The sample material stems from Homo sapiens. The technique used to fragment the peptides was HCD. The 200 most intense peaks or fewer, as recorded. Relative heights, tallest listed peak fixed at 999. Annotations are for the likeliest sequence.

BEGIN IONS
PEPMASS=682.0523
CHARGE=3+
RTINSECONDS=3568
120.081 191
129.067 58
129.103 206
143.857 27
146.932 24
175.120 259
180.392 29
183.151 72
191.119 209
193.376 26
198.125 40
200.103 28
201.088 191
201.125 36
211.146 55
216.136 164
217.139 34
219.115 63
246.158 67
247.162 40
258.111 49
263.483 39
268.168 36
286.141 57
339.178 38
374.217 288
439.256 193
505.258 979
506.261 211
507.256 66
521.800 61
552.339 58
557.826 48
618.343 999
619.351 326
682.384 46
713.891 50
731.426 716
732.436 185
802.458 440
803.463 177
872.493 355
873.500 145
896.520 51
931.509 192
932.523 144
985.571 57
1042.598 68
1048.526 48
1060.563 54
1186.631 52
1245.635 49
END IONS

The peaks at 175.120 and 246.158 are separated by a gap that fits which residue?
Difference 71.038, in line with alanine (A) (residue mass 71.037).

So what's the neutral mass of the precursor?
Neutral mass = 3 × (m/z − 1.00728) = 2043.135 Da.

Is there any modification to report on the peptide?
None.

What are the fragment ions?
120.081: Imm-F | 129.067: GA internal | 175.120: y1 | 183.151: PI-CO internal | 191.119: a2 | 198.125: SK-H2O internal | 200.103: QA internal | 201.088: AE internal | 211.146: PI internal | 216.136: SK internal | 217.139: SK internal M+1 | 219.115: b2 | 246.158: y2 | 258.111: GAE internal | 286.141: DLG internal | 374.217: y3 | 439.256: PILD internal | 505.258: y4 | 506.261: y4 M+1 | 521.800: b10(2+) | 552.339: PILDL internal | 618.343: y5 | 619.351: y5 M+1 | 731.426: y6 | 732.436: y6 M+1 | 802.458: y7 | 803.463: y7 M+1 | 872.493: b8 | 873.500: b8 M+1 | 931.509: y8 | 985.571: b9 | 1042.598: b10

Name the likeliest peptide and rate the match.
AFSKPILDLGAEALIMQAR
Reliability: 0.99

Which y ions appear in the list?
y1, y2, y3, y4, y5, y6, y7 and y8.

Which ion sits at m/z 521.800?
For m/z 521.800, the assignment is b10(2+): the first 10 residues (AFSKPILDLG), charge 2+.

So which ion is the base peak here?
The peak at m/z 618.343 is y5: the last 5 residues (IMQAR), charge 1+.

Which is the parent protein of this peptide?
Armadillo repeat-containing protein 6 (ARMC6, Q6NXE6), residues 447 to 465.